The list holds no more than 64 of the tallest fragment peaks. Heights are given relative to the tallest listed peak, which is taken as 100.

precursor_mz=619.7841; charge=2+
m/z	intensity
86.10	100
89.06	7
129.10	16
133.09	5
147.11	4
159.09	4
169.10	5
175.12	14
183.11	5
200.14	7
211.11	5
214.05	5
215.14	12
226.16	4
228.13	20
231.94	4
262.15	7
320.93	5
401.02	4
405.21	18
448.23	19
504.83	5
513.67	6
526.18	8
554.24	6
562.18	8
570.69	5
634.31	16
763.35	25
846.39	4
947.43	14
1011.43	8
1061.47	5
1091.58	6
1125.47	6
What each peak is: y1 +R = 175.12; y2 +S = 262.15; y3 +W = 448.23; y4 +W = 634.31; y5 +E = 763.35; y7 +TM(+15.99) = 1011.43; y8 +N = 1125.47; b2 +IN = 228.13; y6-CH4SO = 846.39; y8-H2O(2+) = 554.24; b2-NH3 = 211.11; a2 = 200.14; immonium L/I = 86.10; immonium W = 159.09
Candidates, best first:
* INTM(+15.99)EWWSR [99%]
Calculated mass: 1237.5550 Da
Matched intensity: 61%
Bond coverage: 7 of 8
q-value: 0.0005
Residues whose order the peaks leave open: T3-M4

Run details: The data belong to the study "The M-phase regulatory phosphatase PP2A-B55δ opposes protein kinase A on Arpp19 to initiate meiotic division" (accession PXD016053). This sample is of Xenopus laevis origin. Proteins trypsin-digested overnight, desalted on ZipTip C18; nanoLC (50 cm PepMap C18, 98 min gradient) on Q Exactive Plus, full scan 70,000 resolution, HCD Top20 data-dependent MS/MS. The peptides come from proteins digested with trypsin. Data acquired on Q Exactive Plus.